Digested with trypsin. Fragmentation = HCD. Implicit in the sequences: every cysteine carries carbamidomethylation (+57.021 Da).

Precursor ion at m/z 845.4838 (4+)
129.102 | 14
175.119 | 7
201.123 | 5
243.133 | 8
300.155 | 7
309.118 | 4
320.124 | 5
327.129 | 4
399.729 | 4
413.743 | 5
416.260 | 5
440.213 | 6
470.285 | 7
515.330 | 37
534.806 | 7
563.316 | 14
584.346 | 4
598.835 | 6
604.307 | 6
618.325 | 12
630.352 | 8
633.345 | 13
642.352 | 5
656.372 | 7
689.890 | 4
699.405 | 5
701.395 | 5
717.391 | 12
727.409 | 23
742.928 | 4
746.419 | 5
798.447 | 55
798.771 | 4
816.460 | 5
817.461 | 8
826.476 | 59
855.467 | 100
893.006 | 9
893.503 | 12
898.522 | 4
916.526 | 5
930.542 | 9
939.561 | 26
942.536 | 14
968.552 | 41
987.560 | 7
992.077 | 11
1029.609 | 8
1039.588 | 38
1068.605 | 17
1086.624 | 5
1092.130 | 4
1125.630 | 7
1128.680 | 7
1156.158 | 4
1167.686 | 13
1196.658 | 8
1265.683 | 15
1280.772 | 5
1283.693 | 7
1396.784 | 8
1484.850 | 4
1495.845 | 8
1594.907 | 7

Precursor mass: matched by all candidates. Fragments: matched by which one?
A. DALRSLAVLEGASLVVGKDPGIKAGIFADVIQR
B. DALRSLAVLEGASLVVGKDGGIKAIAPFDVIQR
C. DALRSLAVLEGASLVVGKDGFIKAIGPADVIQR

C, which is DALRSLAVLEGASLVVGKDGFIKAIGPADVIQR.

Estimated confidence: 0.99
Identified fragments: y(1) (175.119) | SL internal (201.123) | LE internal (243.133) | b(3) (300.155) | DGF internal (320.124) | y(7)^2+ (399.729) | b(8)^2+ (413.743) | y(3) (416.260) | b(9)^2+ (470.285) | y(4) (515.330) | b(10)^2+ (534.806) | b(11)^2+ (563.316) | y(11)^2+ (584.346) | b(12)^2+ (598.835) | y(5) (630.352) | b(13)-H2O^2+ (633.345) | b(13)^2+ (642.352) | b(6) (656.372) | b(14)-H2O^2+ (689.890) | y(20)^3+ (699.405) | y(6) (701.395) | b(7) (727.409) | y(14)^2+ (742.928) | y(7) (798.447) | b(17)-H2O^2+ (817.461) | b(8) (826.476) | y(8) (855.467) | y(17)^2+ (893.006) | b(27)^3+ (893.503) | b(9) (939.561) | y(18)^2+ (942.536) | y(9) (968.552) | y(19)^2+ (992.077) | y(10) (1039.588) | b(10) (1068.605) | y(21)^2+ (1092.130) | b(11) (1125.630) | y(23)^2+ (1156.158) | y(11) (1167.686) | b(12) (1196.658) | b(13)-H2O (1265.683) | y(12) (1280.772) | b(13) (1283.693) | b(14) (1396.784) | y(14) (1484.850) | b(15) (1495.845) | b(16) (1594.907)